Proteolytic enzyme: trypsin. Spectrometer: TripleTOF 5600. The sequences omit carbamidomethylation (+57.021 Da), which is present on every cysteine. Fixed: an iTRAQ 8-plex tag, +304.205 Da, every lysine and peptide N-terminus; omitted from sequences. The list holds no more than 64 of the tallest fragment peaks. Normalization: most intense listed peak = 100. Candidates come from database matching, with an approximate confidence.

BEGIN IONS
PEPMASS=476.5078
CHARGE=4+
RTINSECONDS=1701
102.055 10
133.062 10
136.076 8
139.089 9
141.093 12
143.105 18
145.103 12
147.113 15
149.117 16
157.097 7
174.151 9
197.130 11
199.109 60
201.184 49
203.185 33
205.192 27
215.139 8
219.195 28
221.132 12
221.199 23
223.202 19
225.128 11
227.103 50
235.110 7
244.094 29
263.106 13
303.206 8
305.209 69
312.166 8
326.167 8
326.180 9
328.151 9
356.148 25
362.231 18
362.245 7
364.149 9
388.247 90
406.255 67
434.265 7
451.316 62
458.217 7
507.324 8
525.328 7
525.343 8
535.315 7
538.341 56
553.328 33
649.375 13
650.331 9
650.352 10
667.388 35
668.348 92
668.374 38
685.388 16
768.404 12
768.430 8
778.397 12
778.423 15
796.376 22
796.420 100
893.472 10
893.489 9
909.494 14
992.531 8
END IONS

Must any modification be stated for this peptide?
No, none.

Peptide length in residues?
11 residues.

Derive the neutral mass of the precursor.
Mass (neutral) 1902.002 Da, computed as (m/z − 1.00728) × 4.

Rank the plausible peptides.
{"TFDQLTPEESK": "very strong"}

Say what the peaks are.
451.316,y1
538.341,y2
667.388,y3
893.489,y5
406.255,b1
553.328,b2
668.348,b3
796.420,b4
909.494,b5
649.375,y3-H2O
778.423,y4-H2O
535.315,b2-H2O
650.352,b3-H2O
778.397,b4-H2O
992.531,b6-H2O
525.328,a2
328.151,internal TPE
102.055,imm. E
305.209,whole tag

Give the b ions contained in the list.
b1, b2, b3, b4 and b5.

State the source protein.
Calumenin (CALU, A0ABI7WYV0), residues 60 to 70.

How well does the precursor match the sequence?
Error in ppm: -9.2 (calculated m/z 476.5122).